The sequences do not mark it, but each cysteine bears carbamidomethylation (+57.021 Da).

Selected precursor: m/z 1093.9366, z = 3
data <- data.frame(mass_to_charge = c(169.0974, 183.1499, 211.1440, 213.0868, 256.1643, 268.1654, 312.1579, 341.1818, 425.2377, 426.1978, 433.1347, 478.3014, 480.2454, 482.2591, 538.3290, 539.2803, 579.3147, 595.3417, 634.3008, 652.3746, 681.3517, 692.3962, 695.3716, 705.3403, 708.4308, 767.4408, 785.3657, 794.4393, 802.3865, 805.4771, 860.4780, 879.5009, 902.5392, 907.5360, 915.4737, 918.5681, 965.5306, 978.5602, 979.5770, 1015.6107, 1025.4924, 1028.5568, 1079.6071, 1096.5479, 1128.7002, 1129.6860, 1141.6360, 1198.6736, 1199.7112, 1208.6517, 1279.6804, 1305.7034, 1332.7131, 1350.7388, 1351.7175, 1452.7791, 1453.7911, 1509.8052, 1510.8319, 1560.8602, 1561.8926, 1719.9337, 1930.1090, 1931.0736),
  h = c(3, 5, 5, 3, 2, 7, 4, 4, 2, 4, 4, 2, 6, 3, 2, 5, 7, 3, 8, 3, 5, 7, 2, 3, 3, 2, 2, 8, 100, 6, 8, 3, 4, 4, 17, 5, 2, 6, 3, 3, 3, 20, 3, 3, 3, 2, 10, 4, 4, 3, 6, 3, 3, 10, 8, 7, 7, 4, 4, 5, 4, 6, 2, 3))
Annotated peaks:
| m/z | ion |
|---|---|
| 634.3008 | y5 |
| 705.3403 | y6 |
| 802.3865 | y7 |
| 915.4737 | y8 |
| 1028.5568 | y9 |
| 1141.6360 | y10 |
| 1452.7791 | y13 |
| 1509.8052 | y14 |
| 1719.9337 | y16 |
| 860.4780 | y16^2 |
| 1930.1090 | y18 |
| 965.5306 | y18^2 |
| 256.1643 | b3 |
| 681.3517 | b7 |
| 794.4393 | b8 |
| 907.5360 | b9 |
| 978.5602 | b10 |
| 1079.6071 | b11 |
| 1208.6517 | b12 |
| 1279.6804 | b13 |
| 1350.7388 | b14 |
| 1560.8602 | b16 |
| 785.3657 | y7-NH3 |
| 1332.7131 | b14-H2O |
| 169.0974 | internal-AP |
| 183.1499 | internal-PL-CO |
| 211.1440 | internal-PL |
| 213.0868 | internal-PD |
| 268.1654 | internal-PLG |
| 425.2377 | internal-PDVI |
| 426.1978 | internal-VPDN |
| 478.3014 | internal-PLPLG |
| 480.2454 | internal-PLGPD |
| 539.2803 | internal-PDNVI |
| 579.3147 | internal-PLGPDV |
| 1453.7911 | y13 13C |
Possible peptides:
- GVVPDNVILATEAAPLPLGPDVILLPAPCTTR: secure
Theoretical neutral mass: 3278.7948 Da; Explained intensity: 74%; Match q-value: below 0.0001; Neutral mass: 3278.788 Da; Stretches of unproven order: G1-V3, P4-V7, P15-L16, P17-L18, P20-V22, P28-R32

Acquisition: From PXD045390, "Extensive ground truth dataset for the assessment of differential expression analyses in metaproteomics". The digest was prepared with trypsin. Acquired on Orbitrap Exploris 480 with HCD.